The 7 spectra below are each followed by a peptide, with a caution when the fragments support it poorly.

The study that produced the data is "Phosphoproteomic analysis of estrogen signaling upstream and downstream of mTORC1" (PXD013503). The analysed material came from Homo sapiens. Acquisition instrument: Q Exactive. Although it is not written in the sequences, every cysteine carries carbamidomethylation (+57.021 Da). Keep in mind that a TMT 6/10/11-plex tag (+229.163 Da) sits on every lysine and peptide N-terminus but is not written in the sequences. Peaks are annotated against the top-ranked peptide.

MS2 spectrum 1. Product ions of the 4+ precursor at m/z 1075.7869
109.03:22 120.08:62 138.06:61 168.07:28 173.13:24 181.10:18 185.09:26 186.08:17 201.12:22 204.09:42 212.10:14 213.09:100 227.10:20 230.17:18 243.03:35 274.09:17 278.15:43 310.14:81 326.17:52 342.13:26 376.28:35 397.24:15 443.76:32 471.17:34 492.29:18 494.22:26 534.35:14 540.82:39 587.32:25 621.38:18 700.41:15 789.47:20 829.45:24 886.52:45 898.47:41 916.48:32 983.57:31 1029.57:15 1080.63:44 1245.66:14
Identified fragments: none
Call: unknown

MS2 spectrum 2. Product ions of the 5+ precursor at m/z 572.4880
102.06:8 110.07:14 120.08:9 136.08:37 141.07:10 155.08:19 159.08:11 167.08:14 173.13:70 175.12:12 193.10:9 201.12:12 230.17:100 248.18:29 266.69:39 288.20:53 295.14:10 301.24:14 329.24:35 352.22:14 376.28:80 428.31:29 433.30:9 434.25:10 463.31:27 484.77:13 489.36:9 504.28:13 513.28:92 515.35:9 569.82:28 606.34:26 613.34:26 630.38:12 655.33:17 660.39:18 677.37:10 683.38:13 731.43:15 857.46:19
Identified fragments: none
Call: no confident match

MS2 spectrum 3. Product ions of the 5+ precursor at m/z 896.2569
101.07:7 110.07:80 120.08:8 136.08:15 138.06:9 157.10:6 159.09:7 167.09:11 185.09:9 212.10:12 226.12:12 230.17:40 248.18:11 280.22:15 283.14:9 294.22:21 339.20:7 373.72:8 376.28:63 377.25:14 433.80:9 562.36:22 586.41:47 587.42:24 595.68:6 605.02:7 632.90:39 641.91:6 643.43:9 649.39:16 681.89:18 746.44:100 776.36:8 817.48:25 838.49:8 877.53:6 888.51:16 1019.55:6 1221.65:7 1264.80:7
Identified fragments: none
Call: no peptide assigned

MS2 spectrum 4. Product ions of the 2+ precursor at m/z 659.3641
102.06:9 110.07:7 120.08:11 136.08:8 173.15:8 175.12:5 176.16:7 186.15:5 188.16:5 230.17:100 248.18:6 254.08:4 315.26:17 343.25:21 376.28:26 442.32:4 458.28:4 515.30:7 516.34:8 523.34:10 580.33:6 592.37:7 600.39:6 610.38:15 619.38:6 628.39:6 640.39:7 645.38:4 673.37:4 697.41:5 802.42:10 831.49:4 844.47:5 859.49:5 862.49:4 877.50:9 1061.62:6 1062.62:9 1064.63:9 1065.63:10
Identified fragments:
376.28,y1 +K
523.34,y2 +F
343.25,b1 +L
628.39,b4 +TPS
592.37,y3-H3PO4
877.50,y6-H3PO4
697.41,b5-H3PO4
844.47,b6-H3PO4
315.26,a1
600.39,a4
610.38,precursor-H3PO4^2
120.08,imm(F)
230.17,whole tag
Call: LTPSS[+79.9663]FK, 0.80; alternatively LTPS[+79.9663]SFK, 0.10; alternatively LT[+79.9663]PSSFK, 0.05

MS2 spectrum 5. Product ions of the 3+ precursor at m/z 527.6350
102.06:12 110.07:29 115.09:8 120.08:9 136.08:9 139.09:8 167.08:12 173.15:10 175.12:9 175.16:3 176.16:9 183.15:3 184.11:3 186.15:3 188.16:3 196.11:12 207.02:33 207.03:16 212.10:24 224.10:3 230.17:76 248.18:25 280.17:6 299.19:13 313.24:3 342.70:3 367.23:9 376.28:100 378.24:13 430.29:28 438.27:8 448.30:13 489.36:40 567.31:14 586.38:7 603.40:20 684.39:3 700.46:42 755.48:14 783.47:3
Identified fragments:
376.28,y1 +K
489.36,y2 +L
603.40,y3 +N
700.46,y4 +P
586.38,y3-NH3
299.19,b4-H3PO4^2
684.39,b5-H3PO4
342.70,b5-H3PO4^2
783.47,b6-H3PO4
230.17,whole tag
Call: RAAS[+79.9663]SVPNLK, 0.85; alternatively RAASS[+79.9663]VPNLK, 0.10
Modified residues: phosphorylation on S4
Order not shown by the fragments: R1-V6

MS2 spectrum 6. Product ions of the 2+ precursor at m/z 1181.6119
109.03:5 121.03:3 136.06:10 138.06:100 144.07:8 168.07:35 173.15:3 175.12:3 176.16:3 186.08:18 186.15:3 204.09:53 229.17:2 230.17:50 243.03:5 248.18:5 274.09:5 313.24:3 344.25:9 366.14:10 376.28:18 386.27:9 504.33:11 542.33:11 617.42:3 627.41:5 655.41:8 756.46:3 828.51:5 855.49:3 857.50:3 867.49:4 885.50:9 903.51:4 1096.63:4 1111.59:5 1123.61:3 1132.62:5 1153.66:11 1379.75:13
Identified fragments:
376.28,y1 +K
504.33,y2 +Q
617.42,y3 +I
828.51,y5 +PN
1096.63,y8 +PNG
1153.66,y9 +G
1379.75,y11 +PE
386.27,b1 +R
542.33,b3-H3PO4
655.41,b4-H3PO4
756.46,b5-H3PO4
1111.59,b8-H3PO4
1132.62,precursor-H3PO4^2
230.17,whole tag
Call: RSS[+79.9663]ITEPEGPNGPNIQK, 0.50; alternatively RS[+79.9663]SITEPEGPNGPNIQK, 0.35; alternatively RSSIT[+79.9663]EPEGPNGPNIQK, 0.10

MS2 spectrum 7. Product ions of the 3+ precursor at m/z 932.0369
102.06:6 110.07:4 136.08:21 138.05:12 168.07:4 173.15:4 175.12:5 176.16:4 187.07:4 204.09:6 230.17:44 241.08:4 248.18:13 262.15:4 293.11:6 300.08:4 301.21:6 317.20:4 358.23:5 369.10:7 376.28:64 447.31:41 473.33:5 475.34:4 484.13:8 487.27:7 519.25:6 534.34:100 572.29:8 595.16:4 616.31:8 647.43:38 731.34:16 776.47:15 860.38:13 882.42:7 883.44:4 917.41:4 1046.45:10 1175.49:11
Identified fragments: none
Call: not identified